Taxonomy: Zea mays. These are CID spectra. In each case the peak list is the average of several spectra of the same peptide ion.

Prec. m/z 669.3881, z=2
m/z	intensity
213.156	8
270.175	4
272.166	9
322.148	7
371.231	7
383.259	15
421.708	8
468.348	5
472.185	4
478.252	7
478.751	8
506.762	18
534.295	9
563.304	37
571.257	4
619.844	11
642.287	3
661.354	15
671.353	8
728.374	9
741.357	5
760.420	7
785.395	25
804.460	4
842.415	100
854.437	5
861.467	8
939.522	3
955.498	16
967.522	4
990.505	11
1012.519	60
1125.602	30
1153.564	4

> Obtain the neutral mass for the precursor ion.
1336.762 Da, where the mass equals 2 times (m/z − 1.00728).

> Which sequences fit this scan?
1. VLLGIGGGHYVPR (prob. 99%)

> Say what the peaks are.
{"y8": 842.415, "y10": 1012.519, "y11^2+": 563.304, "y11": 1125.602, "y7": 785.395, "y10^2+": 506.762, "y9": 955.498, "b4": 383.259, "y12^2+": 619.844, "y4": 534.295, "y6": 728.374, "y2": 272.166, "b2": 213.156, "y5": 671.353, "y8^2+": 421.708, "y9^2+ isotope": 478.751, "y9^2+": 478.252, "y3": 371.231, "b9": 804.460, "b10": 967.522, "a10": 939.522}

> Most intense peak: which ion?
For m/z 842.415, the assignment is y8: the last 8 residues (GGGHYVPR), charge 1+.

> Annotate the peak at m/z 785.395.
The annotation at m/z 785.395 is y7, which stands for the last 7 residues (GGHYVPR), charge 1+.

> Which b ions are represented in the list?
b2, b4, b9 and b10.

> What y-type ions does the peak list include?
y2, y3, y4, y5, y6, y7, y8, y9, y10, y11 and y12.